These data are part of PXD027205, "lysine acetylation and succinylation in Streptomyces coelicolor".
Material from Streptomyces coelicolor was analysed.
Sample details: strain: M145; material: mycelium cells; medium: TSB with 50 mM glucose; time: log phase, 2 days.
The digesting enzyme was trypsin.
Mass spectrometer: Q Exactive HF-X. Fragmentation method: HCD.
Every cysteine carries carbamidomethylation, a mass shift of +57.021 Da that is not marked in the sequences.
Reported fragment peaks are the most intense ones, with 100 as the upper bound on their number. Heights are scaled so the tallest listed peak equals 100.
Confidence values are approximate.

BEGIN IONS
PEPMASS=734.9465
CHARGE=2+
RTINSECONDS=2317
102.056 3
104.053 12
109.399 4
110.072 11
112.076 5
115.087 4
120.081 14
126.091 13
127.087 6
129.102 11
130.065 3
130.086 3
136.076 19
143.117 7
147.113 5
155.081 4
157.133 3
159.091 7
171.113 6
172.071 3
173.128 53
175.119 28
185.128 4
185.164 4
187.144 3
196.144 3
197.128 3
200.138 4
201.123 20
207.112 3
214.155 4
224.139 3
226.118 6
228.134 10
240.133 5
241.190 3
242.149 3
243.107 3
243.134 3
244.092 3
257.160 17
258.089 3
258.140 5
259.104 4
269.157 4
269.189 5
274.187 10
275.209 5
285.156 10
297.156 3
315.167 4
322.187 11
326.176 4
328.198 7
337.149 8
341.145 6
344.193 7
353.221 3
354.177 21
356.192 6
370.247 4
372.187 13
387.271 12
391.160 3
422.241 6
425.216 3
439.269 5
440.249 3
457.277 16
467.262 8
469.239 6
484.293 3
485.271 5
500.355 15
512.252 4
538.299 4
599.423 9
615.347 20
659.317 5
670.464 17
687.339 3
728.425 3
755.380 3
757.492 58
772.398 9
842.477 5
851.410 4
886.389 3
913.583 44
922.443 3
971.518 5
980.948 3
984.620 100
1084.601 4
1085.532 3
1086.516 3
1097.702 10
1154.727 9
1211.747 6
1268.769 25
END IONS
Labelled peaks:
| m/z | ion |
|---|---|
| 143.12 | int. LG-CO |
| 157.13 | int. IA-CO |
| 171.11 | int. LG |
| 172.07 | int. GGG |
| 173.13 | a2 |
| 175.12 | y1 |
| 185.13 | int. IA |
| 200.14 | int. AK[+27.9949]-CO |
| 201.12 | b2 |
| 228.13 | int. AK[+27.9949] |
| 240.13 | b3-H2O |
| 242.15 | int. GIA |
| 257.16 | y2-NH3 |
| 274.19 | y2 |
| 285.16 | int. LGGG |
| 297.16 | b4-H2O |
| 315.17 | b4 |
| 344.19 | a5 |
| 354.18 | b5-H2O |
| 370.25 | y3-NH3 |
| 372.19 | b5 |
| 387.27 | y3 |
| 457.28 | a6 |
| 467.26 | b6-H2O |
| 485.27 | b6 |
| 500.36 | y4 |
| 538.30 | b7-H2O |
| 599.42 | y5 |
| 670.46 | y6 |
| 757.49 | y7 |
| 913.58 | y8 |
| 984.62 | y9 |
| 1097.70 | y10 |
| 1154.73 | y11 |
| 1211.75 | y12 |
| 1268.77 | y13 |
Likeliest peptide: SLGGGIAK[+27.9949]SAVLLVR
ID confidence: 90%
Modified residues: formylation on K8
Chemical formula: C65H117N19O19
Precursor mass error: +0.8 ppm
Bonds covered: 13 of 14
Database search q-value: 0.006
Neutral mass: 1467.878 Da